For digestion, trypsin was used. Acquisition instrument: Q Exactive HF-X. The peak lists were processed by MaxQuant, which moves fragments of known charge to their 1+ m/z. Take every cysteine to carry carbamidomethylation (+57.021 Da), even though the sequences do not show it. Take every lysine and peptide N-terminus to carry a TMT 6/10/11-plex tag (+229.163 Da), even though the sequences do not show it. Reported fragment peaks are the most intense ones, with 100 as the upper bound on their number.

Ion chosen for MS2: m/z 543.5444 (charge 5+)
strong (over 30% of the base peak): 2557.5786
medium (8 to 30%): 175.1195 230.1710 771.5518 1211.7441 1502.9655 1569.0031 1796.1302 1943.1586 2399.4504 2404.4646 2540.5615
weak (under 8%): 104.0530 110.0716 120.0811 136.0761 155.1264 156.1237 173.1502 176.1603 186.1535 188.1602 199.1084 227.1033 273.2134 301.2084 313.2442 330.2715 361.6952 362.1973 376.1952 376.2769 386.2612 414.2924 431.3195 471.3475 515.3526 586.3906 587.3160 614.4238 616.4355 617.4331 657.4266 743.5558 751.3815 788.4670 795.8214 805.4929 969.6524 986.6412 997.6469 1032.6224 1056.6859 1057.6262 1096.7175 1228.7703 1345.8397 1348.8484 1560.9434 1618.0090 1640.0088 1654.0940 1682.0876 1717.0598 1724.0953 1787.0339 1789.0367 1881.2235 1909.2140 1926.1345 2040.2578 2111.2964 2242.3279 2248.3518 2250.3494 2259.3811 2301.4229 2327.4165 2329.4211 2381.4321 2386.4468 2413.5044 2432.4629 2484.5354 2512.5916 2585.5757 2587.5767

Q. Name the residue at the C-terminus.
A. Residue: arginine (R).

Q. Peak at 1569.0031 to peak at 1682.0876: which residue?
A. Here the gap is 113.0845, a match for leucine or isoleucine (L/I) with its residue mass of 113.0841.

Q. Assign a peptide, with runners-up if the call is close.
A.
#1 ALKPEVDKLNIMAAKR, probability 0.99

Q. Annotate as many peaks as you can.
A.
- 230.1710: cleaved tag
- 1796.1302: b10
- 1943.1586: y13
- 1502.9655: y9
- 771.5518: b3
- 1569.0031: b8
- 1211.7441: b7
- 175.1195: y1
- 997.6469: b5
- 1717.0598: y11
- 1682.0876: b9
- 301.2084: b1
- 1909.2140: b11
- 743.5558: a3
- 414.2924: b2
- 657.4266: y4-NH3
- 1654.0940: a9
- 1881.2235: a11
- 805.4929: y5
- 788.4670: y5-NH3
- 2413.5044: y15
- 586.3906: y3-NH3
- 1032.6224: y7
- 273.2134: a1
- 2040.2578: b12
- 104.0530: Imm-M
- 1096.7175: b6
- 1926.1345: y13-NH3
- 515.3526: y2-NH3
- 969.6524: a5
- 2111.2964: b13

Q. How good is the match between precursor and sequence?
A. Calculated m/z: 543.5445; error: -0.1 ppm.

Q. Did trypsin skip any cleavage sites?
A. The enzyme failed to cut after K8 and K15, giving a count of 2.

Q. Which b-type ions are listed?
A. b1, b2, b3, b5, b6, b7, b8, b9, b10, b11, b12 and b13.

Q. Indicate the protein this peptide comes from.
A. Catenin alpha-1 (CTNNA1, P35221), residues 179 to 194.